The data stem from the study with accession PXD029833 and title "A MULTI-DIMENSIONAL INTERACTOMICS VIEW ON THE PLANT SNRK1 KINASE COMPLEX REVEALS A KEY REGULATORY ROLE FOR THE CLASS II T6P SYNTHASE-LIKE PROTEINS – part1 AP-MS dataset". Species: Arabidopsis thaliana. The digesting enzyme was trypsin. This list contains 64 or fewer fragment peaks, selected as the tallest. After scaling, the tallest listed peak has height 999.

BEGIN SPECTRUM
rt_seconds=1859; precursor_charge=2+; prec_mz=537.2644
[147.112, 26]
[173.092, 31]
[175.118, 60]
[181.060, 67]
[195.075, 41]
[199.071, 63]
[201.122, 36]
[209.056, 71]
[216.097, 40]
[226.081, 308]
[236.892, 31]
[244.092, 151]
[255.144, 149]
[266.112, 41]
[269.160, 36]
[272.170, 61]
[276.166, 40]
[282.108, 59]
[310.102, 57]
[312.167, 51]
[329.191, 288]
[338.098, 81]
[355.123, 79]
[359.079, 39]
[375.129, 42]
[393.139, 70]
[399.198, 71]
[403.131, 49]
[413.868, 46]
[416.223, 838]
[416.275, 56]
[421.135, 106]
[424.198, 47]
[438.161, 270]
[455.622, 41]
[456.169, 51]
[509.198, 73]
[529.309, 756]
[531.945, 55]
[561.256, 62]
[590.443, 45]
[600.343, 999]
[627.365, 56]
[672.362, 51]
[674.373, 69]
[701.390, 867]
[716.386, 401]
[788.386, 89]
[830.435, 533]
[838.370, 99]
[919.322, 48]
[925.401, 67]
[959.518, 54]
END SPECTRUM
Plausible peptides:
  ENETALSGPR - confident, 99%
PTMs: none
Cleavages seen: 8 of 9
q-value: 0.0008
Precursor neutral mass: 1072.514 Da
Assignments:
| m/z | ion |
|---|---|
| 600.34 | y6 |
| 701.39 | y7 |
| 416.22 | y4 |
| 529.31 | y5 |
| 830.44 | y8 |
| 226.08 | b2-H2O |
| 329.19 | y3 |
| 244.09 | b2 |
| 255.14 | y2-NH3 |
| 355.12 | b3-H2O |
| 399.20 | y4-NH3 |
| 272.17 | y2 |
| 175.12 | y1 |
| 456.17 | b4-H2O |
| 312.17 | y3-NH3 |
| 216.10 | a2 |
| 201.12 | internal-LS |
| 173.09 | internal-TA |